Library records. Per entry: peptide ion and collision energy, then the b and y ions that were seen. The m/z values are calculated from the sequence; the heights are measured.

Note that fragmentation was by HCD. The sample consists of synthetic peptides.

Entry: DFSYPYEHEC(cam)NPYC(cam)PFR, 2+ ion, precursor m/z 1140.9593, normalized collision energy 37
175.1190 37 y1
263.1026 100 b2
350.1347 39 b3
419.2401 51 y3
579.2708 34 y4
690.2846 16 y10^2
742.3341 15 y5
839.3868 75 y6
953.4298 31 y7
1113.4604 69 y8
1242.5031 74 y9
1379.5620 63 y10
1508.6045 20 y11
1768.7206 29 y13

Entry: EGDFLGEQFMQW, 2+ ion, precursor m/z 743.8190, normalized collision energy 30
187.0713 15 b2
205.0972 100 y1
302.0983 29 b3
333.1557 50 y2
449.1667 14 b4
464.1962 14 y3
562.2507 24 b5
611.2646 5 y4
619.2722 9 b6
739.3232 3 y5
748.3148 13 b7
876.3734 26 b8
1023.4418 28 b9
1038.4713 2 y8
1154.4823 7 b10
1282.5409 3 b11

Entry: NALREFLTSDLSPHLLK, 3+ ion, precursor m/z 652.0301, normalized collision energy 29
147.1128 35 y1
186.0873 17 b2
255.6736 6 y4^2
260.1969 21 y2
299.1714 6 b3
304.2000 18 y5^2
347.7159 7 y6^2
366.1954 10 b6^2
373.2809 16 y3
404.2580 10 y7^2
422.7374 7 b7^2
455.2725 8 b4
461.7715 7 y8^2
473.2613 25 b8^2
505.2875 13 y9^2
510.3398 15 y4
555.8113 15 y10^2
574.2908 20 b10^2
584.3151 11 b5
607.3926 100 y5
630.8328 6 b11^2
674.3488 12 b12^2
694.4246 93 y6
731.3835 73 b6
791.4046 16 b14^2
807.5087 43 y7
828.4594 13 y14^2
844.4676 91 b7
847.9467 12 b15^2
885.0015 22 y15^2
904.4887 16 b16^2
922.5356 39 y8
945.5153 31 b8
1009.5677 62 y9
1032.5472 4 b9
1110.6154 37 y10
1147.5742 53 b10
1260.6583 4 b11
1347.6903 6 b12

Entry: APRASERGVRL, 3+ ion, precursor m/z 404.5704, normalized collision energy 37
132.1019 27 y1
300.7007 53 y5^2
325.1983 38 b3
384.7092 45 b7^2
413.2199 48 b8^2
444.2565 100 y8^2
444.2929 81 y4
462.7541 52 b9^2
483.2674 45 b5
540.8047 29 b10^2
612.3100 66 b6

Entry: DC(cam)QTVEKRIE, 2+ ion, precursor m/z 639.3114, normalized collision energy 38
148.0604 24 y1
261.1445 5 y2
276.0649 62 b2
337.6952 2 y5^2
387.2294 4 y6^2
404.1234 10 b3
417.2456 31 y3
437.7533 4 y7^2
501.7826 4 y8^2
505.1711 10 b4
509.2427 8 b8^2
545.3406 84 y4
565.7848 3 b9^2
581.7979 12 y9^2
674.3832 72 y5
773.4516 64 y6
874.4993 100 y7
1002.5579 41 y8

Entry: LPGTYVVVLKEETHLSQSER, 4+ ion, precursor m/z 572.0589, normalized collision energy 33
175.1190 63 y1
211.1441 23 b2
268.1656 10 b3
391.1936 27 y3
428.7172 10 y7^2
479.2411 29 y8^2
486.2512 9 y12^3
519.2521 38 y4
552.2968 16 y14^3
585.3196 7 y15^3
606.2842 100 y5
608.2836 36 y10^2
672.3311 79 y11^2
673.3566 33 y17^3
692.3638 56 y18^3
719.3682 76 y6
724.7147 25 y19^3
728.8732 68 y12^2
778.4073 87 y13^2
827.9416 84 y14^2
856.4272 24 y7
877.4758 36 y15^2
957.4749 17 y8
959.0074 8 y16^2
1009.5313 8 y17^2
1086.5175 10 y9
1215.5601 21 y10
1343.6550 7 y11

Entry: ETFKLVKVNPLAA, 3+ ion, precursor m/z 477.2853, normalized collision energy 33
161.0921 100 y2
231.0975 15 b2
274.1761 1 y3
371.2289 8 y4
378.1660 3 b3
473.2920 2 b8^2
506.2609 7 b4
530.3135 51 b9^2
578.8398 22 b10^2
600.3792 8 y11^2
619.3450 19 b5
635.3819 9 b11^2
670.9005 3 b12^2
718.4134 27 b6
846.5084 3 b7
945.5768 5 b8
1059.6198 5 b9

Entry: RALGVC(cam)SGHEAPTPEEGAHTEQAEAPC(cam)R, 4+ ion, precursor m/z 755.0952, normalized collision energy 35
175.1190 61 y1
432.2024 44 y3
469.7349 84 b9^2
497.3195 32 b5
503.2395 64 y4
534.2562 100 b10^2
569.7747 50 b11^2
599.7671 23 y10^2
632.2820 31 y5
703.3192 44 y6
728.3177 22 y13^2
801.4036 99 b8
831.3777 30 y7
841.3654 51 y15^2
960.4203 44 y8
1061.4680 47 y9
1067.5051 30 b10
1326.5856 21 y12

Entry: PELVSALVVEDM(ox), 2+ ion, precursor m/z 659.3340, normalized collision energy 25
166.0532 55 y1
227.1026 7 b2
281.0802 100 y2
340.1867 22 b3
410.1228 35 y3
439.2551 39 b4
509.1912 88 y4
526.2871 8 b5
597.3243 21 b6
608.2596 31 y5
710.4083 59 b7
721.3437 7 y6
809.4767 62 b8
879.4128 5 y8
908.5452 20 b9
1037.5878 8 b10
1152.6146 10 b11

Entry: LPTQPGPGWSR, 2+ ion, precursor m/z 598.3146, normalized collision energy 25
175.1190 1 y1
211.1441 8 b2
262.1510 4 y2
312.1918 6 b3
330.1666 1 y6^2
378.6930 10 y7^2
440.2504 29 b4
442.7223 3 y8^2
493.2462 3 y9^2
537.3031 1 b5
541.7725 50 y10^2
594.3246 2 b6
602.3045 4 y5
659.3260 6 y6
756.3787 100 y7
884.4373 8 y8
934.4781 1 b9
985.4850 20 y9
1082.5377 2 y10

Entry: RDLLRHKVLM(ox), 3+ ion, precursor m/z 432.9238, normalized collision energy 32
166.0532 100 y1
272.1353 14 b2
279.1373 16 y2
327.7059 7 b5^2
385.2194 8 b3
460.2829 79 b7^2
498.3035 5 b4
509.8171 49 b8^2
566.3591 28 b9^2
654.4045 4 b5

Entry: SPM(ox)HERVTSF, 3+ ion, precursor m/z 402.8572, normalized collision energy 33
166.0863 100 y1
185.0921 8 b2
253.1183 13 y2
332.1275 1 b3
369.6927 6 y6^2
377.6687 36 b6^2
427.2029 10 b7^2
438.2221 6 y7^2
453.2344 2 y4
477.7267 17 b8^2
511.7398 2 y8^2
521.2427 2 b9^2
560.2662 4 y9^2
609.3355 3 y5
738.3781 9 y6
754.3301 3 b6
875.4370 12 y7

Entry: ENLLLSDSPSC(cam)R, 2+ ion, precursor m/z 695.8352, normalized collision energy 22
175.1190 2 y1
244.0928 18 b2
335.1496 1 y2
357.1768 45 b3
422.1816 1 y3
461.2084 2 y8^2
470.2609 34 b4
517.7504 3 y9^2
519.2344 21 y4
574.2924 6 y10^2
583.3450 22 b5
606.2664 21 y5
631.3139 1 y11^2
670.3770 5 b6
721.2933 26 y6
785.4039 3 b7
808.3254 100 y7
872.4360 4 b8
921.4095 74 y8
1034.4935 24 y9
1147.5776 6 y10
1216.5514 1 b11

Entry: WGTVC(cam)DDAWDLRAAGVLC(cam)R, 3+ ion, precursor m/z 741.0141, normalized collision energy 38
175.1190 39 y1
244.1080 14 b2
345.1557 13 b3
448.2337 5 y3
508.2951 100 y9^2
604.3235 6 y5
658.8483 5 y11^2
675.3607 11 y6
694.3668 52 y12^2
746.3978 15 y7
751.8802 29 y13^2
809.3937 21 y14^2
889.4091 45 y15^2
938.9433 16 y16^2
989.4671 7 y17^2
1017.9778 22 y18^2